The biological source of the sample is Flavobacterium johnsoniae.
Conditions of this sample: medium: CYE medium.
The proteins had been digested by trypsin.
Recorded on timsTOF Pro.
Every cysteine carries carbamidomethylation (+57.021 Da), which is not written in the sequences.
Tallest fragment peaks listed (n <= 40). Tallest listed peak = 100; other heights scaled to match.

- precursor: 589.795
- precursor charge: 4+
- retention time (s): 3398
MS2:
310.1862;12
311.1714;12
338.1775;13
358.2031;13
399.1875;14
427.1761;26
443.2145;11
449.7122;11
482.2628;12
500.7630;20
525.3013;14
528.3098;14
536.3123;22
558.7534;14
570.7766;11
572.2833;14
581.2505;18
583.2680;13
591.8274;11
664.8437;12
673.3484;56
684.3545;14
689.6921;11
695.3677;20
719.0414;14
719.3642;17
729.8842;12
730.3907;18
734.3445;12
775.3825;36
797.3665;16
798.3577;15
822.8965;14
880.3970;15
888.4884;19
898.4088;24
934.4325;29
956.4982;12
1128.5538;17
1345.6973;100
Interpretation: AMSHIQETIEEAKLTAQQEAK (fairly confident)
Mods: none | Formula: C99H166N28O36S | Monoisotopic mass: 2355.1740 Da | Matched intensity: 53% | From protein: Ribonuclease Y (rny, A5FNQ7)
Ion assignments: 399.1875 is b7 2+, 427.1761 is b4, 443.2145 is internal IEEA, 449.7122 is b8 2+, 570.7766 is b10 2+, 664.8437 is y12-NH3 2+, 673.3484 is y12 2+, 689.6921 is y18 3+, 729.8842 is y13 2+, 730.3907 is y13 2+ M+1, 775.3825 is y7, 797.3665 is b7, 880.3970 is b8-H2O, 888.4884 is y8, 898.4088 is b8, 956.4982 is y17-H2O 2+, 1345.6973 is y12